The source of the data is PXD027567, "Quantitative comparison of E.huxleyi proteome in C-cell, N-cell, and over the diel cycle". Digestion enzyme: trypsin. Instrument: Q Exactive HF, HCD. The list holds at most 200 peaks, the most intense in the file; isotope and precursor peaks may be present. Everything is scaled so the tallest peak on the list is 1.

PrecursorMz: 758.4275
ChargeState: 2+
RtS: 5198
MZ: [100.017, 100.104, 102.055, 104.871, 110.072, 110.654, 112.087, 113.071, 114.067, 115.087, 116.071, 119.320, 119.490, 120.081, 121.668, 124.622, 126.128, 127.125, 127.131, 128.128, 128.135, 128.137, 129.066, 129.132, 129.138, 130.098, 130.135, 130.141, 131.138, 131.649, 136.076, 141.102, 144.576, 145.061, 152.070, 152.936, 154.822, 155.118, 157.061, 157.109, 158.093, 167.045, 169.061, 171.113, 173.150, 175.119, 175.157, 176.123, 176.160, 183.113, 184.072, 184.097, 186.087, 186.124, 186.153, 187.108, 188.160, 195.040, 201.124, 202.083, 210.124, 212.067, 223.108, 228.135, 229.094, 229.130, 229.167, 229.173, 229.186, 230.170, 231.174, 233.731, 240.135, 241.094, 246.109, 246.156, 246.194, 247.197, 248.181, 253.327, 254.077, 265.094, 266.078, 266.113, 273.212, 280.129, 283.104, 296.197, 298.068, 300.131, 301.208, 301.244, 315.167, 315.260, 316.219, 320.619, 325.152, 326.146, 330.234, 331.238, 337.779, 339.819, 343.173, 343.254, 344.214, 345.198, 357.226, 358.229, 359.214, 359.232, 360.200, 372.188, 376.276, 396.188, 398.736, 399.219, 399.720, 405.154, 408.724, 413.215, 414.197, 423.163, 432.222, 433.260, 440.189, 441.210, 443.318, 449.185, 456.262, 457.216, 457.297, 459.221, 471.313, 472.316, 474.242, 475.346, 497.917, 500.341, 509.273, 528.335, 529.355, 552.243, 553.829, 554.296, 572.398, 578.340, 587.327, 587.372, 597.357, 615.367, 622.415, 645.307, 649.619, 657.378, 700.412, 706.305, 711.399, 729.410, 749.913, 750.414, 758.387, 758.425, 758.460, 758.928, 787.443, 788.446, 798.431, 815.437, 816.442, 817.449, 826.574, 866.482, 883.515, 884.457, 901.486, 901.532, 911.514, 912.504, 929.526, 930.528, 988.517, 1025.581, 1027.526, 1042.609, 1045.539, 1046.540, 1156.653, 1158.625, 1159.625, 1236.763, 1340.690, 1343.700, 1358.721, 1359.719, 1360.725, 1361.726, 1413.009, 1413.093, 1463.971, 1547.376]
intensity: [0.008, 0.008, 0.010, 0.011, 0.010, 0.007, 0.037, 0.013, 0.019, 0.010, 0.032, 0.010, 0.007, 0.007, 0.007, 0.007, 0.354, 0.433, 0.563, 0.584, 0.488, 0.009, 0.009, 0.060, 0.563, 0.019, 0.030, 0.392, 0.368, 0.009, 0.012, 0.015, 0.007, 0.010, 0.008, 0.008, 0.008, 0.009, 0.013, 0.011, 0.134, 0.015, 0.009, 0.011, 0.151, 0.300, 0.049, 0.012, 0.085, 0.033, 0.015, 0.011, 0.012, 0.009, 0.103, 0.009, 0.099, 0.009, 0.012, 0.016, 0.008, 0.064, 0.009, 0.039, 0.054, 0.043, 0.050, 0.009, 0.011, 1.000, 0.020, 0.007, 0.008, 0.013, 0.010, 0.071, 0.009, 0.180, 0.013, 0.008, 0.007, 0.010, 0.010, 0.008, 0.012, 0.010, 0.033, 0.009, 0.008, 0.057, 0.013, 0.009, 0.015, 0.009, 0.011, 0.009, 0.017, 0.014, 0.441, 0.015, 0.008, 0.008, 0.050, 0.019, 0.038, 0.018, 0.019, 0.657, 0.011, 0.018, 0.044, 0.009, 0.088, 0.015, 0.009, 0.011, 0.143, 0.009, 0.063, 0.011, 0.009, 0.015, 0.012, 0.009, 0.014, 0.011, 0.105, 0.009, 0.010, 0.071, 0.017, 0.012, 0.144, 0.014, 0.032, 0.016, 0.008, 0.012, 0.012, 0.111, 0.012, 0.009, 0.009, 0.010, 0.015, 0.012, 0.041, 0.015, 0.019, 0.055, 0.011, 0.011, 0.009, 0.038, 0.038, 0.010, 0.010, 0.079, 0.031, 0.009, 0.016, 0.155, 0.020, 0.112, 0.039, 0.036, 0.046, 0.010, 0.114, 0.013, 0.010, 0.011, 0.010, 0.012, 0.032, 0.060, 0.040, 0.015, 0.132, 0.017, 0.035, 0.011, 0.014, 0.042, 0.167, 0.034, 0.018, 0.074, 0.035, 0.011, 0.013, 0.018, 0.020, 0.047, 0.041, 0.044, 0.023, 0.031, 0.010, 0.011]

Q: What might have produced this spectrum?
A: (+229.16)-QLGSNSLLNNAR (0.99)

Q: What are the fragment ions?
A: immonium R-NH3 at 112.087; tag reporter at 126.128; tag reporter at 127.125; tag reporter at 127.131; tag reporter at 128.128; tag reporter at 128.135; tag reporter at 128.137; tag reporter at 129.132; tag reporter at 129.138; tag reporter at 130.135; tag reporter at 130.141; tag reporter at 131.138; internal GS at 145.061; y1-H2O at 157.109; y1-NH3 at 158.093; internal LG at 171.113; y1 at 175.119; y1 isotope at 176.123; internal SL-H2O at 183.113; internal SN-H2O at 184.072; internal NA at 186.087; internal SL at 201.124; internal SN at 202.083; internal LN at 228.135; internal NN at 229.094; y2-NH3 at 229.130; whole tag at 230.170; whole tag isotope at 231.174; y2 at 246.156; internal NNA at 300.131; internal NSL at 315.167; a1 at 330.234; a1 isotope at 331.238; y3-NH3 at 343.173; b1 at 358.229; b1 isotope at 359.232; y3 at 360.200; internal LGSN at 372.188; internal LNNA at 413.215; a2 at 443.318; y4-NH3 at 457.216; b2 at 471.313; b2 isotope at 472.316; y4 at 474.242; a3 at 500.341; b3 at 528.335; y5 at 587.327; a4 at 587.372; b4-H2O at 597.357; b4 at 615.367; y6 at 700.412; b5-H2O at 711.399; b5 at 729.410; precursor-NH3++ at 749.913; precursor-NH3++ isotope at 750.414; precursor++ at 758.425; precursor++ isotope at 758.928; y7 at 787.443; a6 at 788.446; b6-H2O at 798.431; b6 at 816.442; b6 isotope at 817.449; y8-NH3 at 884.457; y8 at 901.486; a7 at 901.532; b7-H2O at 911.514; b7-NH3 at 912.504; b7 at 929.526; b7 isotope at 930.528; y9 at 988.517; b8-NH3 at 1025.581; y10-H2O at 1027.526; b8 at 1042.609; y10 at 1045.539; y10 isotope at 1046.540; b9 at 1156.653; y11 at 1158.625; y11 isotope at 1159.625